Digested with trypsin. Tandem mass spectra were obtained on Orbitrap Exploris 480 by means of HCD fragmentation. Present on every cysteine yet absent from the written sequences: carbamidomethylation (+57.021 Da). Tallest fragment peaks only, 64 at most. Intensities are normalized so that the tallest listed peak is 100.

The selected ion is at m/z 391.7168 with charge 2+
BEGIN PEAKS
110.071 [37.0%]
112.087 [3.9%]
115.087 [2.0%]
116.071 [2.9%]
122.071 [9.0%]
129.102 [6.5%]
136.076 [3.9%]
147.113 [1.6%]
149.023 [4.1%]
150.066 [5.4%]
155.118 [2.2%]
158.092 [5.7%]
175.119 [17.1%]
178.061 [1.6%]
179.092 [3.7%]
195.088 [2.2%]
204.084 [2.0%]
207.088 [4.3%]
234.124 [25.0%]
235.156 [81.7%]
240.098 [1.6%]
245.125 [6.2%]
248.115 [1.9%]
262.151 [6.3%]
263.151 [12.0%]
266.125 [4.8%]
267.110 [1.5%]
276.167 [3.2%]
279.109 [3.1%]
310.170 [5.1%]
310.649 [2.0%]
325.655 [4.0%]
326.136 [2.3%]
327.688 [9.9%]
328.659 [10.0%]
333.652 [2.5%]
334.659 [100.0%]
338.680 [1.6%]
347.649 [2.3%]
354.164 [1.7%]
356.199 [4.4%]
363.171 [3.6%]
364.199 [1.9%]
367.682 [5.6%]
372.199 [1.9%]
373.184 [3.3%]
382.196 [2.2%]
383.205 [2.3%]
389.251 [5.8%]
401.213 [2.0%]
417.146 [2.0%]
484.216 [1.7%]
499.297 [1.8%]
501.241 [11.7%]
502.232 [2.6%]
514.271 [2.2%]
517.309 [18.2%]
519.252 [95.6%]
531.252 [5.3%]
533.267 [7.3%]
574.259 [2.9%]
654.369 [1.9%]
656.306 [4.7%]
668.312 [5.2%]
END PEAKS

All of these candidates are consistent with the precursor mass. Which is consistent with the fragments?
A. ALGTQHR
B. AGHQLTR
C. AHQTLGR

AGHQLTR, labeled B. Count of matched b and y ions: 2 for A, 8 for B and 2 for C.

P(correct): 99%
Annotation: Imm-H 110.071 | y4+ 517.309 | y1+ 175.119 | y5++ 327.688 | y3+ 389.251 | y1-NH3+ 158.092 | b3+ 266.125 | y6++ 356.199 | Imm-R-NH3 112.087 | y2+ 276.167 | parent-NH3++ 383.205 | y5+ 654.369 | b3-H2O+ 248.115 | y4-H2O+ 499.297